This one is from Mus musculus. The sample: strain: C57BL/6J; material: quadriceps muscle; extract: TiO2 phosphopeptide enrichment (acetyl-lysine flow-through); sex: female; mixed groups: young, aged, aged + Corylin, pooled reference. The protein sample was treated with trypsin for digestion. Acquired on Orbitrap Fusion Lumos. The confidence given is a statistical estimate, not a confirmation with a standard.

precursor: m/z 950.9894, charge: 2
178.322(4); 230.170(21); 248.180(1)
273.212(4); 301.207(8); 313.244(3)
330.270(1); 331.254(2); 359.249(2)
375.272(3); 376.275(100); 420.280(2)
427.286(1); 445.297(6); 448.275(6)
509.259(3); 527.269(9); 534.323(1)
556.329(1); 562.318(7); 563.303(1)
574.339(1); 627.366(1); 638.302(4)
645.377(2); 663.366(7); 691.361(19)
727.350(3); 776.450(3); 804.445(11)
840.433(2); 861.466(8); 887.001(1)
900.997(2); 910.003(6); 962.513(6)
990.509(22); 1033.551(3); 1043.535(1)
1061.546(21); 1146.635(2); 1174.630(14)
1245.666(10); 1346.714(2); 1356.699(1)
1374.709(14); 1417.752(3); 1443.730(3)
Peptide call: (+229.16)-AFNELGEALAEC(+47.98)K(+229.16) (fairly high)
Mods: a TMT 6/10/11-plex tag on the N-terminus, trioxidation on C12 and a TMT 6/10/11-plex tag on K13 | Molecular formula: C76[13C]8H135N17[15N]2O28S | Theoretical neutral mass: 1899.9654 Da | Mass error: -0.6 ppm | Share of listed intensity explained: 88% | Bond coverage: 12 of 12 | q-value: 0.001 | Observed mass: 1899.964 Da
Peak assignments:
mz,ion
230.17,intact tag
273.21,a1
301.21,b1
359.25,y1-17
376.28,y1
420.28,a2
448.28,b2
509.26,y2-18
527.27,y2
534.32,a3
562.32,b3
638.30,y3-18
663.37,a4
691.36,b4
727.35,y4
776.45,a5
804.45,b5
840.43,y5
861.47,b6
962.51,a7
990.51,b7
1033.55,a8
1043.54,b8-18
1061.55,b8
1146.64,a9
1174.63,b9
1245.67,b10
1346.71,a11
1356.70,b11-18
1374.71,b11